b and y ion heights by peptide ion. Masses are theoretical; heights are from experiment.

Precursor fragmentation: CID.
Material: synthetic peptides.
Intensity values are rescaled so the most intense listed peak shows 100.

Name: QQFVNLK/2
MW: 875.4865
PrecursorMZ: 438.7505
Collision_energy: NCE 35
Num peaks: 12
147.113 3 y1
257.124 5 b2
260.197 22 y2
310.692 3 y5²⁺
374.240 100 y3
404.193 1 b3
473.308 33 y4
503.261 1 b4
617.304 1 b5
620.377 53 y5
730.388 1 b6
748.435 1 y6

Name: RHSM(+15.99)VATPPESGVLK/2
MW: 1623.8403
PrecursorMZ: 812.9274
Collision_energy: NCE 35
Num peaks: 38
260.197 9 y2
294.167 3 b2
359.265 3 y3
365.211 2 y7²⁺
381.199 3 b3
400.198 2 b7²⁺
416.287 7 y4
464.261 5 y9²⁺
497.250 4 b9²⁺
503.319 33 y5
528.235 7 b4
549.314 7 y11²⁺
561.772 6 b10²⁺
605.288 11 b11²⁺
627.303 12 b5
632.361 12 y6
633.798 35 b12²⁺
666.347 14 y13²⁺
683.333 30 b13²⁺
698.340 42 b6
729.414 10 y7
734.877 9 y14²⁺
739.875 28 b14²⁺
799.388 100 b7
826.467 72 y8
896.441 3 b8
927.515 36 y9
993.493 3 b9
998.552 15 y10
1097.620 5 y11
1122.536 32 b10
1209.568 5 b11
1244.656 1 y12
1266.590 10 b12
1331.688 4 y13
1365.658 24 b13
1468.746 4 y14
1478.742 9 b14

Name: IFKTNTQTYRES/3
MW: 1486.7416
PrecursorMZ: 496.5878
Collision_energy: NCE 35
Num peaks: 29
195.131 1 b3²⁺
235.092 1 y2
261.160 22 b2
277.632 1 y4²⁺
328.156 6 y5²⁺
353.200 5 b6²⁺
389.255 1 b3
391.194 5 y3
392.185 5 y6²⁺
417.229 15 b7²⁺
442.709 4 y7²⁺
467.753 7 b8²⁺
490.302 11 b4
549.285 1 b9²⁺
550.254 2 y9²⁺
554.257 25 y4
604.345 3 b5
614.302 100 y10²⁺
627.336 2 b10²⁺
655.305 52 y5
687.836 64 y11²⁺
691.857 7 b11²⁺
705.393 5 b6
783.363 4 y6
833.452 3 b7
884.411 1 y7
934.499 1 b8
998.454 1 y8
1099.501 1 y9

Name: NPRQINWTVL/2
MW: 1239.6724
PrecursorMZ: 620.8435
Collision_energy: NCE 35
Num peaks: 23
212.103 1 b2
231.170 5 y2
305.177 1 b5²⁺
332.218 3 y3
362.198 1 b6²⁺
368.204 1 b3
455.238 3 b7²⁺
496.263 2 b4
505.762 20 b8²⁺
515.296 1 y8²⁺
518.297 6 y4
555.296 100 b9²⁺
563.822 8 y9²⁺
609.347 7 b5
632.340 2 y5
723.390 8 b6
745.424 1 y6
873.483 1 y7
909.469 15 b7
1010.517 14 b8
1029.584 1 y8
1109.585 1 b9
1126.637 1 y9

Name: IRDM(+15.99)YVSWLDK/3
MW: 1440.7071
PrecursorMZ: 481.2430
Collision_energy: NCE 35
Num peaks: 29
147.113 1 y1
188.116 1 y3²⁺
193.113 1 b3²⁺
262.140 3 y2
266.631 2 b4²⁺
270.192 1 b2
281.155 1 y4²⁺
324.671 10 y5²⁺
348.163 12 b5²⁺
374.205 6 y6²⁺
375.224 9 y3
397.697 59 b6²⁺
441.213 7 b7²⁺
455.737 1 y7²⁺
529.255 1 y8²⁺
532.255 5 b4
534.253 3 b8²⁺
561.303 10 y4
586.768 3 y9²⁺
590.795 3 b9²⁺
648.308 100 b10²⁺
648.335 100 y5
664.819 2 y10²⁺
695.318 24 b5
747.404 7 y6
794.387 5 b6
881.419 1 b7
910.467 1 y7
1067.498 1 b8

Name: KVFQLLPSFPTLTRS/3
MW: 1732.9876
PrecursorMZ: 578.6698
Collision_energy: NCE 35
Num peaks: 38
182.103 1 y3²⁺
188.123 1 b3²⁺
228.171 1 b2
238.645 1 y4²⁺
252.152 1 b4²⁺
262.151 3 y2
289.169 1 y5²⁺
308.694 2 b5²⁺
337.695 100 y6²⁺
363.199 12 y3
365.237 16 b6²⁺
375.239 2 b3
411.229 14 y7²⁺
413.763 2 b7²⁺
457.279 4 b8²⁺
476.283 15 y4
503.272 60 y9²⁺
503.298 60 b4
530.813 68 b9²⁺
559.814 16 y10²⁺
577.330 1 y5
616.356 29 y11²⁺
616.382 29 b5
629.863 6 b11²⁺
674.383 87 y6
680.385 1 y12²⁺
686.405 11 b12²⁺
729.466 75 b6
803.454 3 y14²⁺
814.980 25 b14²⁺
821.452 3 y7
826.519 1 b7
908.484 2 y8
913.551 12 b8
1005.536 13 y9
1060.619 49 b9
1118.620 1 y10
1258.719 1 b11